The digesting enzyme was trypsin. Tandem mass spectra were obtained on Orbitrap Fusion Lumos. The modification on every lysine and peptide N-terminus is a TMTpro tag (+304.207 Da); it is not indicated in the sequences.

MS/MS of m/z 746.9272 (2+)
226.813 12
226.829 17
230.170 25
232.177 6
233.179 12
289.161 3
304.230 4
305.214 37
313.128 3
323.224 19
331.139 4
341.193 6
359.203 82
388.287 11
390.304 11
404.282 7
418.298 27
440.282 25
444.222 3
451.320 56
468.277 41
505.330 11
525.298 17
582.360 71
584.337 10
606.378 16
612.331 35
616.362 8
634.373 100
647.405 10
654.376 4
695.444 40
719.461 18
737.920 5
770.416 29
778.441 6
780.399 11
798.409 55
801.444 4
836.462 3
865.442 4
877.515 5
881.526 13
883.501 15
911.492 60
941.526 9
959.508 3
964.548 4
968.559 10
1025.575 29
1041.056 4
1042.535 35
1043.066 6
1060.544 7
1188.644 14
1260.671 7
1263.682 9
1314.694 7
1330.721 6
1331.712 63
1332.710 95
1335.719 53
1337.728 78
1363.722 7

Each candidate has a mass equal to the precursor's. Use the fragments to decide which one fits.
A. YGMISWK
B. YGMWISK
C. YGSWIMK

Which one? C, YGSWIMK. Matched b and y ions stand at 6 for A, 6 for B and 12 for C.

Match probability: 99%
Peaks accounted for:
582.36  y2
911.49  b5
451.32  y1
798.41  b4
468.28  b1
695.44  y3
305.21  tag ion
1042.54  b6
612.33  b3
1025.58  y6
770.42  a4
440.28  a1
525.30  b2
883.50  a5
881.53  y4
780.40  b4-H2O
968.56  y5
584.34  a3
737.92  parent-H2O(2+)
331.14  internal-GSW
313.13  internal-GSW-H2O
444.22  internal-GSWI